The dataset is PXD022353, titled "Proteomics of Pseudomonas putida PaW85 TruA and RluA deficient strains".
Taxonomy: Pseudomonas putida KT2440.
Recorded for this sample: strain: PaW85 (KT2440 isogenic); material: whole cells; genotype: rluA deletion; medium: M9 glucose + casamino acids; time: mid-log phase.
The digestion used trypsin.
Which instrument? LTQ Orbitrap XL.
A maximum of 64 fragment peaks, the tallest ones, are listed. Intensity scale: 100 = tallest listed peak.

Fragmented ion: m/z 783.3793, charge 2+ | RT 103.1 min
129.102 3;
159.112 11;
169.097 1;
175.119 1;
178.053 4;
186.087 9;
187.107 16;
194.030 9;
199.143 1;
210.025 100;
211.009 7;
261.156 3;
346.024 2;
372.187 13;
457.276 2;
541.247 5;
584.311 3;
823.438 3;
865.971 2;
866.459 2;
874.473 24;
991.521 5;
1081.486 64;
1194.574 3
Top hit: SVGQIPMYYNHTR - 90%
Mods: none; Theoretical neutral mass: 1564.7456 Da; Error: -1.0 ppm; Intensity explained: 39%; Backbone bonds with an ion: 4 of 12; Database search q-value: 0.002; Protein match: Periplasmic beta-glucosidase (bglX, Q88N13); Residues: 600-612; Taxon: Pseudomonas putida; Stretches of unproven order: S1-V2, G3-Q4, P6-T12
Fragment matches:
129.102 3 <unknown>;
159.112 11 <a2>;
169.097 1 <b2-H2O>;
175.119 1 <y1>;
178.053 4 <unknown>;
186.087 9 <unknown>;
187.107 16 <b2>;
194.030 9 <unknown>;
199.143 1 <unknown>;
210.025 100 <unknown>;
211.009 7 <unknown>;
261.156 3 <unknown>;
346.024 2 <unknown>;
372.187 13 <b4>;
457.276 2 <unknown>;
541.247 5 <y8²⁺>;
584.311 3 <unknown>;
823.438 3 <unknown>;
865.971 2 <unknown>;
866.459 2 <unknown>;
874.473 24 <unknown>;
991.521 5 <unknown>;
1081.486 64 <y8>;
1194.574 3 <y9>